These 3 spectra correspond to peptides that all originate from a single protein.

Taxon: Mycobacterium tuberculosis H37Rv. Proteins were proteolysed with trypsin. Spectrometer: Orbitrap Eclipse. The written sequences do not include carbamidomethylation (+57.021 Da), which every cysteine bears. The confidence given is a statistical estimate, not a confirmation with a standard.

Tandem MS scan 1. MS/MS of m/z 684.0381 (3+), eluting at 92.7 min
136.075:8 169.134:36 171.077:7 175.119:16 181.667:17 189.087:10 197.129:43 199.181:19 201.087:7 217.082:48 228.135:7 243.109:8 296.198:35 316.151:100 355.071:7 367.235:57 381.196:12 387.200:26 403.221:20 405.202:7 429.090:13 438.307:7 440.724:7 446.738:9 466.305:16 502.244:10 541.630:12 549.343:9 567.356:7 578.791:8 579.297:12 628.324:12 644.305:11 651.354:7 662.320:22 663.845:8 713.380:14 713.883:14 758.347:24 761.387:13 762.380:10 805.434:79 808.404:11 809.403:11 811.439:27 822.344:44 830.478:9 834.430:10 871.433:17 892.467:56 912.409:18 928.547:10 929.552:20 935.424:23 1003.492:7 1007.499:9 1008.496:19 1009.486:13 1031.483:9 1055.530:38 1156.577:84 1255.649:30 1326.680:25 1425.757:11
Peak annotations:
316.151,b3
1156.577,y10
805.434,y7
367.235,PVVA internal
892.467,y8
217.082,b2
197.129,PV internal
1055.530,y9
169.134,PV-CO internal
296.198,PVV internal
1255.649,y11
811.439,y15++
1326.680,y12
403.221,y7++
466.305,PVVAV internal
175.119,y1
713.883,y13++ M+1
713.380,y13++
628.324,y11++
1425.757,y13
189.087,a2
446.738,y8++
578.791,y10++
663.845,y12++
136.075,imm. Y
651.354,y5
Sequence: TDVLPVVAVTYSPGPHLER, near certain, 99%

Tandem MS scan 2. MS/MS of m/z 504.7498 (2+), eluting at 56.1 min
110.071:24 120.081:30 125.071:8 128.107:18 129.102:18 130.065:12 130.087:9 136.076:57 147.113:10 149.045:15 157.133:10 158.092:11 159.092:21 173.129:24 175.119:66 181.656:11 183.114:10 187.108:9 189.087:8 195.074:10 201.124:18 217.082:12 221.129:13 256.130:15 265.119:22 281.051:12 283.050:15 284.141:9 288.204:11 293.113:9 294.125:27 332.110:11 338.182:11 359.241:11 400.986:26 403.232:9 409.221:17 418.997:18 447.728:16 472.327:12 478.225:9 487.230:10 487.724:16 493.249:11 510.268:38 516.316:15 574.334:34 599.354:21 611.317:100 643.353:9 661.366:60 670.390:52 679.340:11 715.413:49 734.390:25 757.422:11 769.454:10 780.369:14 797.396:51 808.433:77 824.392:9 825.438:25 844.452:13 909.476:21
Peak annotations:
611.317,y5
175.119,y1
136.076,imm. Y
797.396,y6
510.268,y4
159.092,imm. W
409.221,y3
447.728,y7++
780.369,y6-NH3
158.092,y1-NH3
338.182,y2
195.074,b2-NH3
Sequence: NPWTTAYR, near certain, 99%
Probable co-eluting peptide: YENELALR, 2+, precursor 504.26. Ions: y2 288.204, b2 293.113, y3 359.241, y4 472.327, y6 715.413, y7 844.452

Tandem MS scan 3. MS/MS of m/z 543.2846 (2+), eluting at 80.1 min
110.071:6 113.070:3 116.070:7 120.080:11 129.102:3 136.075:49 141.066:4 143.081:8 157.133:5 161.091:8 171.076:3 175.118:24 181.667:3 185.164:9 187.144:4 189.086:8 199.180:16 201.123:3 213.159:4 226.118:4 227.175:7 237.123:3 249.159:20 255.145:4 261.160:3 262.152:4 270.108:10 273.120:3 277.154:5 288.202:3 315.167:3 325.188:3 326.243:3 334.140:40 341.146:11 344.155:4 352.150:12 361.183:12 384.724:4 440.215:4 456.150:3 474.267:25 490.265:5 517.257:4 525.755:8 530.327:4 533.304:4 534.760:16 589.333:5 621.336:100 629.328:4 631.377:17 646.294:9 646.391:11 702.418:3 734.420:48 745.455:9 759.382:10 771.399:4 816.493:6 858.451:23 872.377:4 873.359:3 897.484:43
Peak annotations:
621.336,y5
136.075,imm. Y
734.420,y6
897.484,y7
334.140,b3-H2O
474.267,y4
175.118,y1
249.159,YI-CO internal
361.183,y3
352.150,b3
120.080,imm. F
161.091,a2
189.086,b2
277.154,YI internal
344.155,y3-NH3
273.120,y2-NH3
261.160,IF internal
171.076,b2-H2O
Sequence: STYIFLADR, near certain, 99%
Probable co-eluting peptide: LIVIEMNPR, 2+, precursor 542.81. Ions: b2 227.175, b3 326.243, y4 517.257, y5 646.294, y6 759.382, y7 858.451

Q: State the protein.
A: N-acetylglucosaminyl-diphospho-decaprenol L-rhamnosyltransferase (wbbL, P9WMY3).

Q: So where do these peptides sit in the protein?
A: TDVLPVVAVTYSPGPHLER (2-20), NPWTTAYR (162-169), STYIFLADR (255-263).

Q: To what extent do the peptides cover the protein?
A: Out of 307 residues, 36; that is 12%.